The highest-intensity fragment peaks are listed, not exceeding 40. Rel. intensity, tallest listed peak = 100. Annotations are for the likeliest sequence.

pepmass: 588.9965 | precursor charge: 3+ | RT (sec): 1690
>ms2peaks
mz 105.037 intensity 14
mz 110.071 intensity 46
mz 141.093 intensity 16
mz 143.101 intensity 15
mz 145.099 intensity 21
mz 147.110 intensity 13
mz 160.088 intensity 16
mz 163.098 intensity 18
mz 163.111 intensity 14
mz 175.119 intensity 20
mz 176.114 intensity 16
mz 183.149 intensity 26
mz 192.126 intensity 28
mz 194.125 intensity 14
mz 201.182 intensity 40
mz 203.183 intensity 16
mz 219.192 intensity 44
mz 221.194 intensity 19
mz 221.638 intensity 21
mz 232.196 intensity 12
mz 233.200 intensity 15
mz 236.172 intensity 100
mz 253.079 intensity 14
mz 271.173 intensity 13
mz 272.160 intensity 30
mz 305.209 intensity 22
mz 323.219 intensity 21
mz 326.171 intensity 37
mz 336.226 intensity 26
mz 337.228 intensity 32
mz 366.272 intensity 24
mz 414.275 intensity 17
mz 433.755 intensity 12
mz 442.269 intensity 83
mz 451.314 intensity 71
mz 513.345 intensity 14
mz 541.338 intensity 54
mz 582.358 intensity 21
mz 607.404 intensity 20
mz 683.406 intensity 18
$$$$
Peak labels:
y1: 451.314
y2: 582.358
y3: 683.406
b1: 442.269
b1++: 221.638
b2: 541.338
b2++: 271.173
b5++: 433.755
a1: 414.275
a2: 513.345
internal PLD: 326.171
imm H: 110.071
Best hit: [+304.2054]-HVPLDSETMK[+304.2054]
Confidence in the match: 99%
Runners-up: n/a
PTMs: an iTRAQ 8-plex tag on the N-terminus and an iTRAQ 8-plex tag on K10
Mass error: -1.4 ppm
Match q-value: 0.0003
Source protein: sphinganine-1-phosphate aldolase (C7M84_023083, A0A3R7MJX9)
Residues: 253-262
Order taken from the database: P3-D5, S6-E7

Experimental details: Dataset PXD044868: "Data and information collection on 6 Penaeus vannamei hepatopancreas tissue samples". Material from Penaeus vannamei was analysed. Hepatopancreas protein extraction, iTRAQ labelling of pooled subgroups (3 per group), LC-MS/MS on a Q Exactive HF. Sample details: material: hepatopancreas; treatment: white spot syndrome virus infection; time: 12 h post infection. Digestion was done with trypsin. Acquisition was done on Q Exactive HF.